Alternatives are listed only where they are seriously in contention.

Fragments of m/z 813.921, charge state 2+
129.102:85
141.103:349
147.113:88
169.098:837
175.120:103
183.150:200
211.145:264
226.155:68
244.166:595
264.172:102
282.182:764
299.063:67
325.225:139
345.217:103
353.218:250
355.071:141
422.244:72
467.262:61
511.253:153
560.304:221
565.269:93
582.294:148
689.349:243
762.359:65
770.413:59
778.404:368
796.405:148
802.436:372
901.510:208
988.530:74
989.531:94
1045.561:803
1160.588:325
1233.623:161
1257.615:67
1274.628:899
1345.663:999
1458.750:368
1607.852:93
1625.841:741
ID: APLANN[+0.9840]GSVLEQSTPK
Confidence in the match: high, 99%
PTMs: deamidation on N6
Elemental formula: C69H115N19O26
Theoretical neutral mass: 1625.8261 Da
Matched intensity: 84%
Cleavages seen: 14 of 15
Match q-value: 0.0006
Neutral mass: 1625.827 Da
Residues the ladder does not order: Q12-S13
Peak identities: y1+ 147.113, y2+ 244.166, y3+ 345.217, y5+ 560.304, y6+ 689.349, y7+ 802.436, y8+ 901.510, y9+ 988.530, y10+ 1045.561, y11+ 1160.588, y12+ 1274.628, y13+ 1345.663, y14+ 1458.750, y15++ 778.404, b2+ 169.098, b3+ 282.182, b4+ 353.218, b5+ 467.262, b6+ 582.294, y1-H2O+ 129.102, y2-H2O+ 226.155, y12-NH3+ 1257.615, b3-H2O+ 264.172, b6-NH3+ 565.269, a2+ 141.103, a4+ 325.225, int. PL-CO 183.150, int. PL 211.145, int. PLANN[+0.9840] 511.253

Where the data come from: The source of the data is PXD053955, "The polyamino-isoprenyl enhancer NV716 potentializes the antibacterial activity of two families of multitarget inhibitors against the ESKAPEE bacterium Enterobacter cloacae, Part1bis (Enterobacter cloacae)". Origin (species): Enterobacter cloacae. Conditions of this sample: strain: ATCC 23355; material: cell lysate; extract: streptavidin enrichment of click-labelled proteins. Digestion of the proteins employed trypsin. Data acquired on Q Exactive Plus. The software merged each recognised isotope cluster into one peak at charge 1.